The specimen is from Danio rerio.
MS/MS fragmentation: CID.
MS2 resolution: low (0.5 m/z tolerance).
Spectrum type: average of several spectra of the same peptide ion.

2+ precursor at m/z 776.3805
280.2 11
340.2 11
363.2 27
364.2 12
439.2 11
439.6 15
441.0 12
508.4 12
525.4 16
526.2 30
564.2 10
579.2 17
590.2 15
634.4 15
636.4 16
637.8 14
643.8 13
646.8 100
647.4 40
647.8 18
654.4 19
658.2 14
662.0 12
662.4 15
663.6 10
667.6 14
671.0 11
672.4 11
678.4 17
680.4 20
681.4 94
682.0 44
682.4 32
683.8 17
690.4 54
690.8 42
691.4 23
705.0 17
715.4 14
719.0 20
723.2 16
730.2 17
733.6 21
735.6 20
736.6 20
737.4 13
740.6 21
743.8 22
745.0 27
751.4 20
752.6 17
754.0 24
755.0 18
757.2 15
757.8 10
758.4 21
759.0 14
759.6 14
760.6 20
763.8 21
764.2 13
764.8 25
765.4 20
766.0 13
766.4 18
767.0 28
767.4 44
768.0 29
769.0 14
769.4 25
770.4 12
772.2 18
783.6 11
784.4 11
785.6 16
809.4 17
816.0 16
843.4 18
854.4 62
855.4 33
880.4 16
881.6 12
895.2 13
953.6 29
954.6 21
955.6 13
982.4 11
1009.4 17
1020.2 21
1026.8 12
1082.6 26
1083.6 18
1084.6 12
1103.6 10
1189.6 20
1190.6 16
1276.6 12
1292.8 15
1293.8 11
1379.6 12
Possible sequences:
* ATSPIEVAEQYSEK, probability 99%
Modifications: none; Chemical formula: C67H106N16O26; Monoisotopic mass: 1550.7464 Da; Intensity explained: 35%; Stretches of unproven order: A1-T2, P4-I5, E13-K14
Fragment assignments: 363.2 y3; 526.2 y4; 646.8 y11²⁺; 654.4 y5; 680.4 b7-H2O; 681.4 y12-H2O²⁺ or b7-NH3; 690.4 y12²⁺; 751.4 b8-H2O; 765.4 y6-H2O; 767.4 precursor-H2O²⁺; 769.4 b8; 770.4 b8 isotope; 854.4 y7; 855.4 y7 isotope; 953.6 y8; 954.6 y8 isotope; 1082.6 y9; 1083.6 y9 isotope; 1189.6 b11; 1190.6 b11 isotope; 1276.6 b12; 1379.6 y12